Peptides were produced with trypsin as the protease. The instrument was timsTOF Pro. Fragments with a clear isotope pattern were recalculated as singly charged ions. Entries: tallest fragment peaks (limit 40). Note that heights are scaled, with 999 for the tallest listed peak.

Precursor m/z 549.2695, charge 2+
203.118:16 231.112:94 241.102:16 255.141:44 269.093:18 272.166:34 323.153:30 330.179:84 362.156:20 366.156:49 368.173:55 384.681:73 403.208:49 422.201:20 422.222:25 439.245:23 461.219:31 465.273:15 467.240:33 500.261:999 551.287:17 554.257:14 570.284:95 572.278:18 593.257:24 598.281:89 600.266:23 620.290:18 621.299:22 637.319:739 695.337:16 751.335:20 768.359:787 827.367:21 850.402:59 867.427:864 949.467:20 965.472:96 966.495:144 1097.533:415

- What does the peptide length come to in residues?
  9 residues.

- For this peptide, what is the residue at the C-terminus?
  Arginine [R].

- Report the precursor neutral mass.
  The value is 1096.524 Da, the product of (m/z − 1.00728) and 2.

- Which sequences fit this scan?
  MVVMHPMPR (99%)

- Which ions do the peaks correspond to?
  203.118 a2, 231.112 b2, 255.141 y2-NH3, 272.166 y2, 330.179 b3, 366.156 int(MHP), 368.173 int(VMH), 384.681 y6++, 403.208 y3, 461.219 b4, 467.240 int(VVMH), 500.261 y4, 570.284 a5, 598.281 b5, 620.290 y5-NH3, 637.319 y5, 695.337 b6, 751.335 y6-NH3, 768.359 y6, 850.402 y7-NH3, 867.427 y7, 949.467 y8-NH3, 966.495 y8, 1097.533 parent

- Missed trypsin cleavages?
  It has none.

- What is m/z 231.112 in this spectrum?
  m/z 231.112: b2, the first 2 residues (MV), charge 1+.